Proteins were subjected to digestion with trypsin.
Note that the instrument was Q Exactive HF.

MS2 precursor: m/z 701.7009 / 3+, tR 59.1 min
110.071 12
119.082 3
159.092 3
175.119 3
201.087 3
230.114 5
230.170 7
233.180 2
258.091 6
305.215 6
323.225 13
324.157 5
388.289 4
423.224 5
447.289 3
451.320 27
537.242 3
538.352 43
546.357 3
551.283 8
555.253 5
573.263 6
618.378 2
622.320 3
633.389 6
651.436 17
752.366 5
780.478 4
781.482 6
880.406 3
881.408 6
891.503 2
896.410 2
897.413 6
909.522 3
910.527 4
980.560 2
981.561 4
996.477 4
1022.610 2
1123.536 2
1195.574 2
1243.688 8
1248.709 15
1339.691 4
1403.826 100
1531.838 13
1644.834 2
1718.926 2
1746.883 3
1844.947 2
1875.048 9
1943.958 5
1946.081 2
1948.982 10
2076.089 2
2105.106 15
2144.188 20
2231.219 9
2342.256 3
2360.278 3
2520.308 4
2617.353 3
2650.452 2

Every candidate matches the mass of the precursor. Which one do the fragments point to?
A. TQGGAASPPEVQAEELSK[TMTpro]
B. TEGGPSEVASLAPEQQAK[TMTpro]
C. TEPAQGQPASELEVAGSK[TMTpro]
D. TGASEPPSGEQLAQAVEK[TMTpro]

It is A, TQGGAASPPEVQAEELSK[TMTpro]. The b and y ion matches total 10 for A, 1 for B, 3 for C and 2 for D.

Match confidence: 0.99
Marked peaks: y2 at 538.352; y1 at 451.320; y3 at 651.436; internal PPEVQ at 551.283; b7 at 573.263; intact tag at 305.215; internal PPE at 324.157; b2 at 230.114; internal PPEV at 423.224; b7-H2O at 555.253; y4 at 780.478; internal PPEVQA at 622.320; y5 at 909.522; y5-H2O at 891.503; b10 at 896.410; y6 at 980.560; b12 at 1123.536